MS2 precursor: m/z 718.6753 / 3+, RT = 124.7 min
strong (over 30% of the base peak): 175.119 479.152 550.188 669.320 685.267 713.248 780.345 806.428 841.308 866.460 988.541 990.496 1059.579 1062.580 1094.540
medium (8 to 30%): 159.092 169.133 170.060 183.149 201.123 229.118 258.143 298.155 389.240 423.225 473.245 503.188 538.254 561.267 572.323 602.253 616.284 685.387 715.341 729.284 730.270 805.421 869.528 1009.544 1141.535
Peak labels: {"389.240": "y3 +LEK", "990.496": "y8", "479.152": "b4", "550.188": "b5 +A", "713.248": "b6 +Y", "841.308": "b7 +Q", "258.143": "y2-H2O", "503.188": "int(SDYH)"}
Proposed sequence: (-17.03)-QDHDAYQPLLSDYHVLEK, 90%
PTMs: cyclisation to pyroglutamate on the N-terminus
Error: -1.1 ppm
Matched intensity: 31%
Bond coverage: 6 of 17
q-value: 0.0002

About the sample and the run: The sample material stems from Schistosoma mansoni. Sample conditions: material: male posterior third (back end); time: adult, 45 days after mouse infection; sex: male. Protein cleavage by trypsin.